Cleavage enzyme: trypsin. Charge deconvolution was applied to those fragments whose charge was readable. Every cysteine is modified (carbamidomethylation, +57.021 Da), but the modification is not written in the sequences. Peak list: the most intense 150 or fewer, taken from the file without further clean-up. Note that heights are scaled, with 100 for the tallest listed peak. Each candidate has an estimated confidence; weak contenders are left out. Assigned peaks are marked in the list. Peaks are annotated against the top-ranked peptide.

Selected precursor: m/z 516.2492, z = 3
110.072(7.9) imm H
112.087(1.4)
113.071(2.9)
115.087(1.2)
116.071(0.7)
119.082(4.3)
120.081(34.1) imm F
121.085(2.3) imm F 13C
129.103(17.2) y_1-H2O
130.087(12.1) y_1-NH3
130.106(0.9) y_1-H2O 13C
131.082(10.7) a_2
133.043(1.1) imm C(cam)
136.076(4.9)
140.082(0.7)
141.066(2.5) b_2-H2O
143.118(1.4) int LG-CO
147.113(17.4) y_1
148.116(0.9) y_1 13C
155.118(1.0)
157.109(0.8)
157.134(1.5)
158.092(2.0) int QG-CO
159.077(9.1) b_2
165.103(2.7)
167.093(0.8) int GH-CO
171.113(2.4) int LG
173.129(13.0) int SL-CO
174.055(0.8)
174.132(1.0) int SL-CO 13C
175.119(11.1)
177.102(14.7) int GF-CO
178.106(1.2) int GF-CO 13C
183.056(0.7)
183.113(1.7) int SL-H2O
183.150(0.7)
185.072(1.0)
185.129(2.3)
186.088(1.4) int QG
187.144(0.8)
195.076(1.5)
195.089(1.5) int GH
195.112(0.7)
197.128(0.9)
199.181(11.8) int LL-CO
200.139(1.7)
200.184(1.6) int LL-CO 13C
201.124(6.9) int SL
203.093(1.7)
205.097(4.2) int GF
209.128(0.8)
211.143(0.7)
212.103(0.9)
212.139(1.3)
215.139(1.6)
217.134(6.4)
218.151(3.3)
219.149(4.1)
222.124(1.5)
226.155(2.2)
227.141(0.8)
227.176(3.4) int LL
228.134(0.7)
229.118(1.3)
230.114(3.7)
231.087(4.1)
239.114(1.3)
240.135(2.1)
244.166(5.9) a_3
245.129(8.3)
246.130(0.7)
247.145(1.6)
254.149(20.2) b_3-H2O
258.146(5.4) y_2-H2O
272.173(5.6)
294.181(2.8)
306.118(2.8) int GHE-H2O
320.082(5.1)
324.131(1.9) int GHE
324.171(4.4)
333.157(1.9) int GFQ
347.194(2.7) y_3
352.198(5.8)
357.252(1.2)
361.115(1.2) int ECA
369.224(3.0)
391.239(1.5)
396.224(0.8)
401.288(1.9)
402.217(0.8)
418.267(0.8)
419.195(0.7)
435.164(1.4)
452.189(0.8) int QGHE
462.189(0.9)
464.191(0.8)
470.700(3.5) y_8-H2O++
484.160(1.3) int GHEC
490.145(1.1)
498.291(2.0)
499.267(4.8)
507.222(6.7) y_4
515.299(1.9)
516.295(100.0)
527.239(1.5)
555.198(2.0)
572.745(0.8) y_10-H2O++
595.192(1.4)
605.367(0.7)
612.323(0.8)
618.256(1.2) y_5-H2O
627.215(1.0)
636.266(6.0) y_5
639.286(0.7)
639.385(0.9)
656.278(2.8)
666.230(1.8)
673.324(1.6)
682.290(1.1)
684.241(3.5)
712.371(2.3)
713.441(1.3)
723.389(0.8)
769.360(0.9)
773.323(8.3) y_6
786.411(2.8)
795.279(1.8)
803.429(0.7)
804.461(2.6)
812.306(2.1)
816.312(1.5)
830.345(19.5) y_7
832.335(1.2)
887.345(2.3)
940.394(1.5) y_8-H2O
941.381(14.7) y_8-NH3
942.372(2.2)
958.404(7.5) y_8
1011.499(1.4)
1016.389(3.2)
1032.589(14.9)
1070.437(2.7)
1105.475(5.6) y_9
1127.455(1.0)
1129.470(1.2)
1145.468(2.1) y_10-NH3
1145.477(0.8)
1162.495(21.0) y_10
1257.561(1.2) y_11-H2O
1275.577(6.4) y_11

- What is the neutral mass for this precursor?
  First m/z − 1.00728, then × 3: 1545.726 Da.

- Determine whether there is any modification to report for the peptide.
  No, none to report.

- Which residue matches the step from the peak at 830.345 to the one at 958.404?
  Measured gap 128.059 versus residue mass 128.059: a match to glutamine (Q).

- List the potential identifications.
  ASLLGFQGHECAEK
Confidence: 99%

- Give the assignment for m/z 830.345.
  The ion observed at m/z 830.345 is y_7. It represents the last 7 residues (GHECAEK), charge 1+.